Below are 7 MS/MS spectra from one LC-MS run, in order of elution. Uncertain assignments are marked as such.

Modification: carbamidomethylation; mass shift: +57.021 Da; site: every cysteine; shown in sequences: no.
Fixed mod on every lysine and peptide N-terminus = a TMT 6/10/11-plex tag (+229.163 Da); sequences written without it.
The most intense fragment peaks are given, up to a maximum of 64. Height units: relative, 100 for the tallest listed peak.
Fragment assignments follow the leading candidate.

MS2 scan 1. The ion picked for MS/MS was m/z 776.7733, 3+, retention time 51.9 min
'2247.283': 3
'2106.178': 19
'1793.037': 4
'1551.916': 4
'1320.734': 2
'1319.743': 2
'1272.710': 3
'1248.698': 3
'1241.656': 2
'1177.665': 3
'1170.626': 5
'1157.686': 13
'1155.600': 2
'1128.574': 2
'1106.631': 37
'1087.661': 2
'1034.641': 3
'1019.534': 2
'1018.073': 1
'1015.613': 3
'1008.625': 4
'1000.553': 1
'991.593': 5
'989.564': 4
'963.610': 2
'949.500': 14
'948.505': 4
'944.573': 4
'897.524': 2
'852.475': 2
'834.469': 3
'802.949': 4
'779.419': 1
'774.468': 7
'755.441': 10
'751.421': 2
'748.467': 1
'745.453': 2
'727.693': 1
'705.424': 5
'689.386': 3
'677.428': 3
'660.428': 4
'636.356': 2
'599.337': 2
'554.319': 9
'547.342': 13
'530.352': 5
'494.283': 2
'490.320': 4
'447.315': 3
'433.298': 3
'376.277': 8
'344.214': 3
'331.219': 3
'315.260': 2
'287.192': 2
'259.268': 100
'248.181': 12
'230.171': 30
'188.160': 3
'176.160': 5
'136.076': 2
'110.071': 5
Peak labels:
y1 +K 376.277
y2 +G 433.298
y3 +G 490.320
y4 +G 547.342
y5 +L 660.428
y6 +N 774.468
y8 +GL 944.573
y9 +A 1015.613
y11 +AA 1157.686
y12 +N(+0.98) 1272.710
y14 +YK 1793.037
b1 +G 287.192
b6 1170.626
b7 +A 1241.656
b5-CH4SO 991.593
b6-CH4SO 1106.631
b7-CH4SO 1177.665
b8-CH4SO 1248.698
b9-CH4SO 1319.743
imm. Y 136.076
tag ion 230.171
Putative peptide: GM(+15.99)TYKN(+0.98)AAAGLNLGGGK isolated at M+1
ID confidence: 90%
Theoretical neutral mass: 2326.2924 Da; Precursor neutral mass: 2327.298 Da (M+1 peak)

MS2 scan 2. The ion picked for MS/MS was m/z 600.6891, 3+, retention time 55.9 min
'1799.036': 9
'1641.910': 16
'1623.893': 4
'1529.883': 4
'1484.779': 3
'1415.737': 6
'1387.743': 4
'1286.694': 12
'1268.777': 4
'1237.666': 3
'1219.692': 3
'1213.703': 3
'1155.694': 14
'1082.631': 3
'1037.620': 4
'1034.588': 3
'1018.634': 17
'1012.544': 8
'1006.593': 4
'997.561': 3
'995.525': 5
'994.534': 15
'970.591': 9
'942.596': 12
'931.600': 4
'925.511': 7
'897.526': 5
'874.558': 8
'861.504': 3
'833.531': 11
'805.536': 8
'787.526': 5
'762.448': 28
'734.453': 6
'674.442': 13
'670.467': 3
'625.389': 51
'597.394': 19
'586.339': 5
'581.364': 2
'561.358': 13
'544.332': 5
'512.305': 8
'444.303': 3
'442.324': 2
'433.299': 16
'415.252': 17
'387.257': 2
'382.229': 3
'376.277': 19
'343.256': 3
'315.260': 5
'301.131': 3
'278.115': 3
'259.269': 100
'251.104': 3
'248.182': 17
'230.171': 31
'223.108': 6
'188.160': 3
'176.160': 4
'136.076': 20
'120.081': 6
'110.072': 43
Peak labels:
y1 +K 376.277
y2 +G 433.299
y3 +Q 561.358
y4 +L 674.442
y5 +I 787.526
y6 +S 874.558
y7 +Y 1037.620
b3 +GGA 415.252
b4 +P 512.305
b5 +I 625.389
b6 +H 762.448
b7 +Y 925.511
b8 +S 1012.544
y3-NH3 544.332
b8-H2O 994.534
a3 387.257
a5 597.394
a6 734.453
internal YS-CO 223.108
internal YS 251.104
internal HY 301.131
imm. H 110.072
imm. Y 136.076
tag ion 230.171
Putative peptide: GGAPIHYSILQGK isolated at M+1
ID confidence: 99%
Theoretical neutral mass: 1798.0507 Da; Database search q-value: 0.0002; Precursor neutral mass: 1799.045 Da (M+1 peak)

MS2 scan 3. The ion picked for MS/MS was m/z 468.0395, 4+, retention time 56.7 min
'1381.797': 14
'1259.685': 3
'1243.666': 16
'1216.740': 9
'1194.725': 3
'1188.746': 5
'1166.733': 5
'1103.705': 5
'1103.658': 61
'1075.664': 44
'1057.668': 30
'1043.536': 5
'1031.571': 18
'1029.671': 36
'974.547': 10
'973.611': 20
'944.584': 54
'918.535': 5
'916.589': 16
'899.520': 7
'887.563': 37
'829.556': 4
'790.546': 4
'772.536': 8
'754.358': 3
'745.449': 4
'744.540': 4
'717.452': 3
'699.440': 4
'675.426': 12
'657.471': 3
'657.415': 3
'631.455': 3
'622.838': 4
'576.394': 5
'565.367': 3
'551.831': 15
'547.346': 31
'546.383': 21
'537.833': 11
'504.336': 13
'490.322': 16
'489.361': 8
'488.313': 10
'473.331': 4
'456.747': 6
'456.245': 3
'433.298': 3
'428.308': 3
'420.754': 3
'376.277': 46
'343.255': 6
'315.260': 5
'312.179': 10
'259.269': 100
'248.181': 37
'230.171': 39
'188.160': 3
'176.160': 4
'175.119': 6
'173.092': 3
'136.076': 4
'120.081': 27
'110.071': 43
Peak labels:
y1 +K 376.277
y2 +Q 504.336
b3 +KIE 829.556
b4 +S 916.589
b5 +G 973.611
b6++ +E 551.831
imm. F 120.081
tag ion 230.171
Putative peptide: KIESGELFQK isolated at M+3
ID confidence: 75%
Alternative assignments: something else [25%]
Precursor neutral mass: 1868.129 Da (M+3 peak)

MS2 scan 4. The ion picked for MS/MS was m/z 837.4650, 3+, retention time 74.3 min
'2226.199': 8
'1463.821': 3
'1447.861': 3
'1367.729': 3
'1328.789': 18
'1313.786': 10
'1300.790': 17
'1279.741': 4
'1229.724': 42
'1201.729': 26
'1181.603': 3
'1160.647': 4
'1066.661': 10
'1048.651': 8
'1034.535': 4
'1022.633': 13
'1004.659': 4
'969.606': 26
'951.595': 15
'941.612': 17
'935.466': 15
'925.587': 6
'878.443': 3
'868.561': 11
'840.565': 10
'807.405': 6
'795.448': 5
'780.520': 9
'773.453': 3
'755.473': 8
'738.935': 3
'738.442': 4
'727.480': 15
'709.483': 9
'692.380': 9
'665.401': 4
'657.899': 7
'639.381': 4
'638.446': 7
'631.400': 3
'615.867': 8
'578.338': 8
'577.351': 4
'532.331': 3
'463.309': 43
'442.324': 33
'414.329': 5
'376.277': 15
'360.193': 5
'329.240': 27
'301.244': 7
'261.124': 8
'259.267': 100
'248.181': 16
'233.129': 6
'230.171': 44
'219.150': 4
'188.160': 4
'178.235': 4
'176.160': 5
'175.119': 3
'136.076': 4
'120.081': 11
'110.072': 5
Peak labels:
y1 +K 376.277
y2 +S 463.309
y3 +N(+0.98) 578.338
y4 +N 692.380
y5 +D 807.405
y6 +A 878.443
y7 +G 935.466
y8 +V 1034.535
y9 +F 1181.603
b5 755.473
b6 +L 868.561
b7 +T 969.606
b8 +P 1066.661
b9 +Y 1229.724
b10 +V 1328.789
b4-NH3 639.381
b7-H2O 951.595
b8-H2O 1048.651
a5 727.480
a6 840.565
a7 941.612
a9 1201.729
a10 1300.790
internal PYV 360.193
imm. F 120.081
imm. Y 136.076
tag ion 230.171
Putative peptide: RVGNVLTPYVFVGADNN(+0.98)SK isolated at M+1
ID confidence: 85%
Alternative assignments: RVGNVLTPYVFVGADN(+0.98)NSK isolated at M+1 [5%]
Theoretical neutral mass: 2508.3742 Da; Precursor neutral mass: 2509.373 Da (M+1 peak)

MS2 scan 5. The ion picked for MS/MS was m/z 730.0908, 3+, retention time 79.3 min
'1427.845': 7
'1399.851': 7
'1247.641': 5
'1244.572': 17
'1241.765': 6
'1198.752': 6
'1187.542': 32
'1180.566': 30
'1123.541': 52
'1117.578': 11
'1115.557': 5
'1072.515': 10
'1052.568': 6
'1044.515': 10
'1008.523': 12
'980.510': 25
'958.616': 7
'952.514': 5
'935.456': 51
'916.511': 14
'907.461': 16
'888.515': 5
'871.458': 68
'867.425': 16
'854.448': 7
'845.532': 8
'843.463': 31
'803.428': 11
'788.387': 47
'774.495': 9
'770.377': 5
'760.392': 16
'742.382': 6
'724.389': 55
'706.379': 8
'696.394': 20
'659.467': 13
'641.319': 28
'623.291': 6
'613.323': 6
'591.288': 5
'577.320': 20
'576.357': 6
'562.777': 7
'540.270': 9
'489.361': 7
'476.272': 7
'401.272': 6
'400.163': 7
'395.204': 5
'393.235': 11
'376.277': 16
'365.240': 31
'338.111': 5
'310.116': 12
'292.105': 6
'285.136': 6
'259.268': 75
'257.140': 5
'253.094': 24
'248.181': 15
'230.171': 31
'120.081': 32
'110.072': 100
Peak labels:
y1 +K 376.277
y2 +L 489.361
y4 +AV 659.467
y5 +N(+0.98) 774.495
y6 +A 845.532
y7 +L 958.616
b6 867.425
b7 +I 980.510
b8 +H 1117.578
b6-CH4SO 803.428
b7-CH4SO 916.511
a7 952.514
imm. H 110.072
imm. F 120.081
tag ion 230.171
Putative peptide: NAM(+15.99)FTGIHILAN(+0.98)AVLK
ID confidence: 90%
Theoretical neutral mass: 2187.2491 Da; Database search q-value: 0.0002; Precursor neutral mass: 2187.251 Da

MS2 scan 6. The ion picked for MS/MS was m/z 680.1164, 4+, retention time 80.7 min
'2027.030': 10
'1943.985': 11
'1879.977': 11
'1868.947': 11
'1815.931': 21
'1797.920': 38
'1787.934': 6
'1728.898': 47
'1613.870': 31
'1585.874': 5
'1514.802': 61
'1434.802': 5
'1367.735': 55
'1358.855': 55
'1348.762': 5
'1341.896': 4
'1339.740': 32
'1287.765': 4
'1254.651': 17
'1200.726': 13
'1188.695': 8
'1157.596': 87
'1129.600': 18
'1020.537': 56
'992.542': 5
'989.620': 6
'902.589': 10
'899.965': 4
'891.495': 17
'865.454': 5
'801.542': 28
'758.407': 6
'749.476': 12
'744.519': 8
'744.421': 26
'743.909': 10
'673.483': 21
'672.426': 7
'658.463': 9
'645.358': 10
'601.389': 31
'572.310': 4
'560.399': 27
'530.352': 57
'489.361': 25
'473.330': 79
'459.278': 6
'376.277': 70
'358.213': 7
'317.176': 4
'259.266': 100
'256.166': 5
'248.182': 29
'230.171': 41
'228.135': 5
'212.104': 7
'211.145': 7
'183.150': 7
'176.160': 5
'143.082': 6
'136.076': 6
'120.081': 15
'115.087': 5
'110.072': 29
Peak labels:
y1 +K 376.277
y2 +P 473.330
y3 +G 530.352
y4 +A 601.389
y5 +A 672.426
y19++ 1129.600
b2 +QT 459.278
b3 +W 645.358
b4 +V 744.421
b5 +F 891.495
b6 +E 1020.537
b7 +H 1157.596
b8 +P 1254.651
b9 +I 1367.735
b10 +F 1514.802
b11 +V 1613.870
b12 +N(+0.98) 1728.898
b13 +S 1815.931
b15 +AG 1943.985
b13-H2O 1797.920
b14-H2O 1868.947
b16-H2O 2027.030
a6 992.542
a9 1339.740
a11 1585.874
a13 1787.934
internal AA-CO 115.087
internal AA 143.082
internal PI-CO 183.150
internal PI 211.145
internal PIF 358.213
internal PIFVN(+0.98) 572.310
imm. H 110.072
imm. F 120.081
tag ion 230.171
Putative peptide: QTWVFEHPIFVN(+0.98)SAGTAAGPK isolated at M+1
ID confidence: 85%
Alternative assignments: QTWVFEHPIFVNSAGTAAGPK isolated at M+2 [5%]
Theoretical neutral mass: 2715.4426 Da; Precursor neutral mass: 2716.436 Da (M+1 peak)

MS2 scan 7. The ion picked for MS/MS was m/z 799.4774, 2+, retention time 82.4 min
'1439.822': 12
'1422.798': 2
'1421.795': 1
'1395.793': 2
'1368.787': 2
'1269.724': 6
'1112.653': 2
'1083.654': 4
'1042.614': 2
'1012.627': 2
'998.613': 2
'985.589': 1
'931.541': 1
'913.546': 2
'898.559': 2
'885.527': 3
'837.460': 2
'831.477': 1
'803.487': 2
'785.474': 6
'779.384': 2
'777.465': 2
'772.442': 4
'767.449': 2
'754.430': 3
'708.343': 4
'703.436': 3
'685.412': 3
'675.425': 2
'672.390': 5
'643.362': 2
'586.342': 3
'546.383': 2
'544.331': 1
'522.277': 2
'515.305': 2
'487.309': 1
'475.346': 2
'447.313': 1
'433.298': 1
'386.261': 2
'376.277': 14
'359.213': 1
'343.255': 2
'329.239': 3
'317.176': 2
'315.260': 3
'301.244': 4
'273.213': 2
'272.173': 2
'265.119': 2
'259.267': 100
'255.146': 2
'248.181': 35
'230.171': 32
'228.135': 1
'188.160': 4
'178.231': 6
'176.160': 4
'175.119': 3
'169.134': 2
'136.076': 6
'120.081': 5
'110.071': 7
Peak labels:
y1 +R 175.119
y2 +P 272.173
y8 913.546
y9 +V 1012.627
y10 +A 1083.654
y12 +GE 1269.724
b1 +V 329.239
b2 +G 386.261
b3 +E 515.305
b4 +A 586.342
b5 +V 685.412
b6 +S 772.442
b7 +I 885.527
b8 +L 998.613
b9 +N 1112.653
y2-NH3 255.146
b6-H2O 754.430
a1 301.244
a3 487.309
tag ion 230.171
Putative peptide: VGEAVSILNLTPR
ID confidence: 90%
Theoretical neutral mass: 1596.9402 Da; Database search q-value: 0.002; Precursor neutral mass: 1596.940 Da; Termini: one end was not made by the enzyme

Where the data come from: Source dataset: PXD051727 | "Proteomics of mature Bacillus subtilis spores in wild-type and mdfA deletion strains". Sample organism: Bacillus subtilis PY79. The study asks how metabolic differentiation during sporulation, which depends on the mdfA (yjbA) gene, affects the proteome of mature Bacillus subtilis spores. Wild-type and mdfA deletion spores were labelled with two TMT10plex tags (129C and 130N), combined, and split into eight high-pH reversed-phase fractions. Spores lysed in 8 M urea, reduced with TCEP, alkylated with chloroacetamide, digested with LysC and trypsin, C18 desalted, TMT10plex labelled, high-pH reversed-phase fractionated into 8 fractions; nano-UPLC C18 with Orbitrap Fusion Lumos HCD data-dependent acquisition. Digestion protease: trypsin.